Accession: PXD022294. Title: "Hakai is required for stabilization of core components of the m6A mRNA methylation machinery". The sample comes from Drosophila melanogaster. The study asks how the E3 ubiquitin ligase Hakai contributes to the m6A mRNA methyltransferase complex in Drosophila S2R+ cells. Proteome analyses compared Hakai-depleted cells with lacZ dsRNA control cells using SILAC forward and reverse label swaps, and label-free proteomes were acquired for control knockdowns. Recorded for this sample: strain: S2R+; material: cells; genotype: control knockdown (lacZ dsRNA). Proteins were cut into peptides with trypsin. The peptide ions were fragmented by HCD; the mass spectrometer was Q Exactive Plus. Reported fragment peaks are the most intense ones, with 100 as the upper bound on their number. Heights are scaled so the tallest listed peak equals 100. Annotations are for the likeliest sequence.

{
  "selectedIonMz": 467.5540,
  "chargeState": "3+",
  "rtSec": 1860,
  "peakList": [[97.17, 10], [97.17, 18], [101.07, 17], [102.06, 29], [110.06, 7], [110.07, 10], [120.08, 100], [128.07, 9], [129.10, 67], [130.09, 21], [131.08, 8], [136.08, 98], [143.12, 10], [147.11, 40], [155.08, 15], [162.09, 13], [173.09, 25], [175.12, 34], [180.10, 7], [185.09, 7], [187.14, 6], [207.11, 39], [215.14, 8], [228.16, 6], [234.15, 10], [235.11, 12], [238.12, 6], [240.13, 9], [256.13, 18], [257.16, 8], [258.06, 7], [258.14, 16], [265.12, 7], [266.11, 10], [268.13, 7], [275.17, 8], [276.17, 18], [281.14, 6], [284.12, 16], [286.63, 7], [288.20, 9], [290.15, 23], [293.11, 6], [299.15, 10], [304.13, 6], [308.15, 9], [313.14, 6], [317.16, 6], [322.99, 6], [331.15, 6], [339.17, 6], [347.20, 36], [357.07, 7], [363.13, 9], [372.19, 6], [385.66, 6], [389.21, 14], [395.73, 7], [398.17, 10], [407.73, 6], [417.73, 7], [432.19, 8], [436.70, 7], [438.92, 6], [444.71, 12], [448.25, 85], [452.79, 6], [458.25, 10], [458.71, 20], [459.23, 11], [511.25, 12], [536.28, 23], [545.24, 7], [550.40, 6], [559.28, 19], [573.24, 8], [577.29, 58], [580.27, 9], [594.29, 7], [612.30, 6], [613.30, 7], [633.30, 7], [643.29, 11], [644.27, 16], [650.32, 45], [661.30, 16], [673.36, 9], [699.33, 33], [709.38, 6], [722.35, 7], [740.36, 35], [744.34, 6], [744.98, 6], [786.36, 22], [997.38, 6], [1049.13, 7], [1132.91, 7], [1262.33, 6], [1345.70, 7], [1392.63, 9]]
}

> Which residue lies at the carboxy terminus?
Arginine, i.e. R.

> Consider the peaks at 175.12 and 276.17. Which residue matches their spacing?
The gap equals 101.05 and corresponds to threonine (T), which has a residue mass of 101.05.

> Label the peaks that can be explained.
101.07 (a1) | 102.06 (imm. E) | 120.08 (b2-H2O²⁺) | 136.08 (imm. Y) | 175.12 (y1) | 238.12 (b4²⁺) | 240.13 (b2-NH3) | 257.16 (b2) | 276.17 (y2) | 286.63 (b5-H2O²⁺) | 331.15 (b6²⁺) | 347.20 (y3) | 448.25 (y4) | 559.28 (y5-H2O) | 573.24 (b5-NH3) | 577.29 (y5) | 643.29 (b6-H2O) | 644.27 (b6-NH3) | 661.30 (b6) | 722.35 (y6-H2O) | 740.36 (y6)

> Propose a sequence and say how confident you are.
QKAM(+15.99)DAYETATR - almost certain

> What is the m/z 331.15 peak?
The signal at m/z 331.15 is annotated b6²⁺: the first 6 residues (QKAMDA), charge 2+.